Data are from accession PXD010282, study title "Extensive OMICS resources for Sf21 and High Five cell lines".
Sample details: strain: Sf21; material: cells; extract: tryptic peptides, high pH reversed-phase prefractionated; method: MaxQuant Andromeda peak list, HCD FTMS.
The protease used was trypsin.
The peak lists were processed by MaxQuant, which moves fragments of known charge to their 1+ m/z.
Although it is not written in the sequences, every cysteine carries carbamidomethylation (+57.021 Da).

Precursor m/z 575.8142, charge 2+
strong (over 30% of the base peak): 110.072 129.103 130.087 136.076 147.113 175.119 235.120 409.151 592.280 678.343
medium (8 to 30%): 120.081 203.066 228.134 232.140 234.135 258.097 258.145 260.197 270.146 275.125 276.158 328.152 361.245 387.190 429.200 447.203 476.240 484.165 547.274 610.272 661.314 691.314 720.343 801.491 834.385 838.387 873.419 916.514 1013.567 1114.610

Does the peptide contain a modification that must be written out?
Yes; deamidation on N3.

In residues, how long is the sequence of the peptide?
A total of 11 residues.

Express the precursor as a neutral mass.
By the relation M = (m/z − 1.00728) × 2, M is 1149.614 Da.

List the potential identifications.
HPN(deam)GGINVTIK
Match confidence: 95%

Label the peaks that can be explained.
{"y1 +K": 147.113, "y2 +I": 260.197, "y3 +T": 361.245, "y8": 801.491, "y9 +N(deam)": 916.514, "y10 +P": 1013.567, "b2 +HP": 235.120, "b7": 691.314, "y1-H2O": 129.103, "y1-NH3": 130.087, "b9-H2O": 873.419, "int(GGI)": 228.134, "Imm-H": 110.072}